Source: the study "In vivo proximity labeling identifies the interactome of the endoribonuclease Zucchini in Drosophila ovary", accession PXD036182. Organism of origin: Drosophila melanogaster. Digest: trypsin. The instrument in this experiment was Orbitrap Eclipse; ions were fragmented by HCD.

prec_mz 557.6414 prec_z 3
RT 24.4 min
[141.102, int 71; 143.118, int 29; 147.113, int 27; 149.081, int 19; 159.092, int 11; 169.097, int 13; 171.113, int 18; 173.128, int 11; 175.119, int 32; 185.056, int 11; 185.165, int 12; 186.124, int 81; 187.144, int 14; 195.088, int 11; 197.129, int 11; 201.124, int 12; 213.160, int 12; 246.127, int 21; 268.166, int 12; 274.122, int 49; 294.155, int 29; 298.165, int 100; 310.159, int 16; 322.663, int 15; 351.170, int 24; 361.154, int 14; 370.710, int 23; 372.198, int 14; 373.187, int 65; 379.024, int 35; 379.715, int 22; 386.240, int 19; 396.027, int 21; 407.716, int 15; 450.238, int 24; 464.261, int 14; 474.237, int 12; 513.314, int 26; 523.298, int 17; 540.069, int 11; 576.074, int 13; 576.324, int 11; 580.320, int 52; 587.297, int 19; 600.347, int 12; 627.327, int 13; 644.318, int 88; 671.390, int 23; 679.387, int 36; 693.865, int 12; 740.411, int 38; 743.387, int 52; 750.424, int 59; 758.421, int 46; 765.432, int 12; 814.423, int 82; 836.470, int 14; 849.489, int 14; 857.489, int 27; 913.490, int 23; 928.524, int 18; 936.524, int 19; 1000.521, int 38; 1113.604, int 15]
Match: [Carbamidomethyl]-KVLC[Carbamidomethyl]LSVAVGHVGM[Oxidation]K (confidence 0.65) or K[Carbamidomethyl]VLC[Carbamidomethyl]LSVAVGHVGM[Oxidation]K (confidence 0.25)
These differ only in where the modification sits.
Source protein: Large ribosomal subunit protein uL1 (RpL10Ab, Q9VTP4)
Residues: 161-175
Protein's organism: Drosophila melanogaster
Explained peaks (first sequence):
int(VA-CO)	143.118
y1	147.113
int(VA)	171.113
int(LS-CO)	173.128
int(VL-CO)	185.165
b1	186.124
int(GH)	195.088
int(LS)	201.124
int(VL)	213.160
int(LC[Carbamidomethyl]-CO)	246.127
b2-NH3	268.166
int(LC[Carbamidomethyl])	274.122
y5++	294.155
y6++	322.663
y3	351.170
int(C[Carbamidomethyl]LS)	361.154
b6-H2O++	370.710
y7++	372.198
b6++	379.715
y4-CH4SO	386.240
y8++	407.716
y4	450.238
int(LC[Carbamidomethyl]LS)	474.237
y5-CH4SO	523.298
y6-CH4SO	580.320
y5	587.297
y6	644.318
b5	671.390
y7-CH4SO	679.387
y13++	693.865
b6-H2O	740.411
y7	743.387
y8-CH4SO	750.424
b6	758.421
y8	814.423
y9-CH4SO	849.489
b7	857.489
y9	913.490
b8	928.524
y10-CH4SO	936.524
y10	1000.521
y11	1113.604